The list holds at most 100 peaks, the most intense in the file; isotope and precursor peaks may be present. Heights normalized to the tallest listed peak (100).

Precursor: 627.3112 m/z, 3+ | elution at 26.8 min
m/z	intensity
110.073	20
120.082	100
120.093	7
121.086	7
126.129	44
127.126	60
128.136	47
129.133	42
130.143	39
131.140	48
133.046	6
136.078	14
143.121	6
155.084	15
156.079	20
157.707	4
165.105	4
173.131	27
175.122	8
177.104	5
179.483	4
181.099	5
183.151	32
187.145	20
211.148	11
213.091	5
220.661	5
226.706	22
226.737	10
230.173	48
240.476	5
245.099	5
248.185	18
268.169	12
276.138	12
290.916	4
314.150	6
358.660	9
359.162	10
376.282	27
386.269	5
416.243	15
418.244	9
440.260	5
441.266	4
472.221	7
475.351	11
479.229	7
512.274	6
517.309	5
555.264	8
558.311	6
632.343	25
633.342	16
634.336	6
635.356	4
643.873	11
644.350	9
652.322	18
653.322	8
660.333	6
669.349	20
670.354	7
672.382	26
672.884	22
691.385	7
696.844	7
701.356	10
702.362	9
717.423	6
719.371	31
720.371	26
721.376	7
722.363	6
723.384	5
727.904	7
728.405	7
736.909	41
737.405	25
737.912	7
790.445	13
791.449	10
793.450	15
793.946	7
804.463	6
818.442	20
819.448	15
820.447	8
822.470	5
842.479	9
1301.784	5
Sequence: (+229.16)-GMVDSVFQAPM(+15.99)GTGTH
Estimated probability: 0.99
Modified residues: a TMT 6/10/11-plex tag on the N-terminus and oxidation on M11
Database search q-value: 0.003
Measured neutral mass: 1878.912 Da
Annotation:
Imm-H: 110.073
Imm-F: 120.082
Imm-F M+1: 121.086
reporter ion: 126.129
reporter ion: 127.126
reporter ion: 128.136
reporter ion: 129.133
reporter ion: 130.143
reporter ion: 131.140
y1: 156.079
tag ion: 230.173
y3: 314.150
y7^2: 358.660
b2: 418.244
y5: 472.221
b3: 517.309
y6-64: 555.264
b4: 632.343
b4 M+1: 633.342
b4 M+2: 634.336
y7-64: 652.322
y7-64 M+1: 653.322
a5: 691.385
b5-18: 701.356
b5-18 M+1: 702.362
b5: 719.371
b5 M+1: 720.371
b5 M+2: 721.376
a6: 790.445
a6 M+1: 791.449
b6: 818.442
b6 M+1: 819.448
b6 M+2: 820.447

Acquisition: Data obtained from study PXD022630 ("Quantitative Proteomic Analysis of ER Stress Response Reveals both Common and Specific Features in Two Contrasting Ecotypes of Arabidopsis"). This sample is of Arabidopsis thaliana origin. Digestion was done with trypsin. Instrument = Q Exactive; fragmentation = HCD.